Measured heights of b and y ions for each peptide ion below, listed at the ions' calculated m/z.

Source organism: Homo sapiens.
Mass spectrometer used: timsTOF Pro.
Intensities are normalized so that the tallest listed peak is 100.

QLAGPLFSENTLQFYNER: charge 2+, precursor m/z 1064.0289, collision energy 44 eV
[313.187, 47%] <b3>
[370.208, 100%] <b4>
[418.204, 88%] <y3>
[467.261, 86%] <b5>
[580.345, 41%] <b6>
[581.268, 59%] <y4>
[727.414, 50%] <b7>
[728.336, 93%] <y5>
[814.446, 10%] <b8>
[856.395, 73%] <y6>
[1070.526, 9%] <y8>
[1399.722, 35%] <b13>
[1400.644, 38%] <y11>

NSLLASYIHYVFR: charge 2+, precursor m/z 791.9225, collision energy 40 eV
[315.166, 100%] <b3>
[421.256, 77%] <y3>
[428.250, 46%] <b4>
[499.287, 79%] <b5>
[584.319, 48%] <y4>
[586.320, 84%] <b6>
[721.378, 51%] <y5>
[749.383, 66%] <b7>
[834.462, 94%] <y6>
[862.467, 96%] <b8>
[997.525, 79%] <y7>
[999.526, 63%] <b9>
[1084.557, 61%] <y8>
[1155.595, 95%] <y9>
[1162.589, 44%] <b10>
[1268.679, 24%] <y10>
[1381.763, 77%] <y11>
[1408.726, 35%] <b12>

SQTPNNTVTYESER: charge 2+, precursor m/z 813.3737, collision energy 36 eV
[317.146, 62%] <b3>
[391.194, 75%] <y3>
[520.236, 93%] <y4>
[743.332, 90%] <b7>
[784.347, 29%] <y6>
[984.463, 45%] <y8>
[1098.506, 100%] <y9>
[1106.511, 51%] <b10>
[1309.602, 92%] <y11>
[1410.650, 74%] <y12>

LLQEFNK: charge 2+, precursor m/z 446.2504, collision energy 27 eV
[227.175, 92%] <b2>
[261.156, 84%] <y2>
[408.224, 47%] <y3>
[537.267, 74%] <y4>
[665.325, 100%] <y5>
[778.409, 66%] <y6>